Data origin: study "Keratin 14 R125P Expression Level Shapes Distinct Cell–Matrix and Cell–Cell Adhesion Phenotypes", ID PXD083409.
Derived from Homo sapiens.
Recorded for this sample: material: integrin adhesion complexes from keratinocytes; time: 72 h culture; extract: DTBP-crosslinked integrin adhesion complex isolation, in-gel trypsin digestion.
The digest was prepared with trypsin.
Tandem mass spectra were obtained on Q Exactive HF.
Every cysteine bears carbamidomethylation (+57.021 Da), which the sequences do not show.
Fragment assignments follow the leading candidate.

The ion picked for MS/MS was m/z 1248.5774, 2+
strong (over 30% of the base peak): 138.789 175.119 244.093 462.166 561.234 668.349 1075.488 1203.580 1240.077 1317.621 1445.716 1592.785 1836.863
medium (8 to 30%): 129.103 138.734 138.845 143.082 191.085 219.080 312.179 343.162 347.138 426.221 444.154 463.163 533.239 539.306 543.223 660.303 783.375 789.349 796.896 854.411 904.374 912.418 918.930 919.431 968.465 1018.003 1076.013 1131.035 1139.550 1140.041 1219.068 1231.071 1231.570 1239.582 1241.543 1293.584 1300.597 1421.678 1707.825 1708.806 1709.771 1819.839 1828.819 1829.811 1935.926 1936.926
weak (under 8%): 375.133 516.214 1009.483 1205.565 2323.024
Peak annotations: y1+ (175.119); a2+ (191.085); b2+ (219.080); int QD (244.093); y2+ (312.179); int QDV (343.162); b3+ (347.138); int MQD (375.133); y3+ (426.221); b4-H2O+ (444.154); b4+ (462.166); a5+ (533.239); y4+ (539.306); b5-H2O+ (543.223); b5+ (561.234); b6+ (660.303); y5+ (668.349); y6+ (783.375); b7+ (789.349); y12++ (796.896); y13++ (854.411); b8+ (904.374); y7+ (912.418); y14++ (918.930); y14++ M+1 (919.431); y15++ (968.465); y16-NH3++ (1009.483); y16++ (1018.003); y8+ (1075.488); y18-NH3++ (1131.035); y18++ (1139.550); y9+ (1203.580); precursor-H2O++ (1239.582); precursor-NH3++ (1240.077); b11+ (1293.584); y10-NH3+ (1300.597); y10+ (1317.621); b12+ (1421.678); y11+ (1445.716); y12+ (1592.785); y13+ (1707.825); y14-NH3+ (1819.839); b15+ (1828.819); b15+ M+1 (1829.811); y14+ (1836.863); y15+ (1935.926); y15+ M+1 (1936.926)
Sequences that fit:
1) SMQDVVEDFKNKYEDEINHR, very high
Backbone bonds with an ion: 18 of 19
Source protein: Keratin, type II cytoskeletal 7 (KRT7, P08729)
Measured neutral mass: 2495.140 Da